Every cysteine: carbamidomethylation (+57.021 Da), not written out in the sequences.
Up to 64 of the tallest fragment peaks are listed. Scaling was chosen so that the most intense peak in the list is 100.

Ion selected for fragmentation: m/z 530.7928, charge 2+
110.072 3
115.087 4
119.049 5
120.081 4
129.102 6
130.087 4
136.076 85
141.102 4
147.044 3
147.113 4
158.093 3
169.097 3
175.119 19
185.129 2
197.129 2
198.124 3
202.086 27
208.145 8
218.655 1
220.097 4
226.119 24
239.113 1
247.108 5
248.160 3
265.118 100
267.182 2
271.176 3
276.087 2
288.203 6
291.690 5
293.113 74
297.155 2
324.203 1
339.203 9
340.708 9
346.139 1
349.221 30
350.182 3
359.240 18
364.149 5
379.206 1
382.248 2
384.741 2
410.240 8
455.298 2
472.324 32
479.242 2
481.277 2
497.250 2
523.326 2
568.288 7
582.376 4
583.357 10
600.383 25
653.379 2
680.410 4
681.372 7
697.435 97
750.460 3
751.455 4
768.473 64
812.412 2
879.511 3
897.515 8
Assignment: YEAPQIALR
Est. probability: 0.99
Modified residues: none; Formula: C48H77N13O14; Matched intensity: 83%; Protein: Calcium-binding protein 39-like (CAB39L, Q9H9S4); Protein's organism: Homo sapiens; Residues whose order the peaks leave open: none
Assignments: 265.118 a2 | 697.435 y6 | 136.076 immonium Y | 293.113 b2 | 768.473 y7 | 472.324 y4 | 349.221 y6++ | 600.383 y5 | 226.119 internal PQ | 175.119 y1 | 359.240 y3 | 583.357 y5-NH3 | 339.203 internal PQI | 340.708 y6-NH3++ | 410.240 internal APQI | 897.515 y8 | 288.203 y2 | 364.149 b3 | 680.410 y6-NH3 | 141.102 internal AP-CO | 198.124 internal PQ-CO | 879.511 y8-H2O | 271.176 y2-NH3 | 169.097 internal AP | 158.093 y1-NH3 | 297.155 internal APQ | 455.298 y4-NH3 | 523.326 internal PQIAL | 185.129 internal IA | 384.741 y7++ | 346.139 b3-H2O

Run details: Source species: Homo sapiens. The fragmentation method was HCD.